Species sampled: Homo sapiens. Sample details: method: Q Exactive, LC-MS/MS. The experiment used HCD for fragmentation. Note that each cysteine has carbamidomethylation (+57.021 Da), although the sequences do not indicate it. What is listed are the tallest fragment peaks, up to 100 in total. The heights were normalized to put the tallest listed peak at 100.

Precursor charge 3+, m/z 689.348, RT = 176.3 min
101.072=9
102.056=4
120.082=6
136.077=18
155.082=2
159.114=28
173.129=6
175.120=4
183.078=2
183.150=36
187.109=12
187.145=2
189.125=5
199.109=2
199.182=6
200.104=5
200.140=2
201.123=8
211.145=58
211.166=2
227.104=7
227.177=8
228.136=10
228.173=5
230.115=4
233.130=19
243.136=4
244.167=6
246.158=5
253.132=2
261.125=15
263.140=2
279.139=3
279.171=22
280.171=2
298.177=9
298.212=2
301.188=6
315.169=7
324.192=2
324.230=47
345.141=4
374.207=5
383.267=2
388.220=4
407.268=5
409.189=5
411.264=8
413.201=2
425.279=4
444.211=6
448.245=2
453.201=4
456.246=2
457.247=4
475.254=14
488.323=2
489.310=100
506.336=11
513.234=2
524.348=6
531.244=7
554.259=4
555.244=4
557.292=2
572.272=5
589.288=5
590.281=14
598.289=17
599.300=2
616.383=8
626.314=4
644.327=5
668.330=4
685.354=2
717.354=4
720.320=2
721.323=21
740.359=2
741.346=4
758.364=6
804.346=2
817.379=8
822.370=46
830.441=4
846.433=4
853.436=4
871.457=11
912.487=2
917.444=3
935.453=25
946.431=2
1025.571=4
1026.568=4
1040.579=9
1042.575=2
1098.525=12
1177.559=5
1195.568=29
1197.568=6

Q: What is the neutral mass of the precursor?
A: 2065.022 Da [(m/z − 1.00728) × 3].

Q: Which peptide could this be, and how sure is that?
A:
#1 SVQTDINLPYLTMDSSGPK	99%

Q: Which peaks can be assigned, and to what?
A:
101.07,imm(Q)
136.08,imm(Y)
159.11,a2
187.11,b2
244.17,y2
301.19,y3
315.17,b3
345.14,int(QTD)
374.21,int(LPY)
388.22,y4
444.21,int(VQTD)
456.25,int(DINL)
457.25,y5-18
475.25,y5
513.23,b5-18
531.24,b5
572.27,y6-18
589.29,y11-18(2+)
590.28,y6
598.29,y11(2+)
626.31,b6-18
644.33,b6
721.32,y7
740.36,b7-18
741.35,b7-17
758.36,b7
822.37,y8
853.44,b8-18
871.46,b8
917.44,y9-18
935.45,y9
1098.53,y10
1177.56,y11-18
1195.57,y11

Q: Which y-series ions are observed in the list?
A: y2, y3, y4, y5, y6, y7, y8, y9, y10 and y11.

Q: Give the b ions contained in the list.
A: b2, b3, b5, b6, b7 and b8.

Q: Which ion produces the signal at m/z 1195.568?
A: Ion: y11. m/z: 1195.568. Corresponds to the last 11 residues (PYLTMDSSGPK), charge 1+.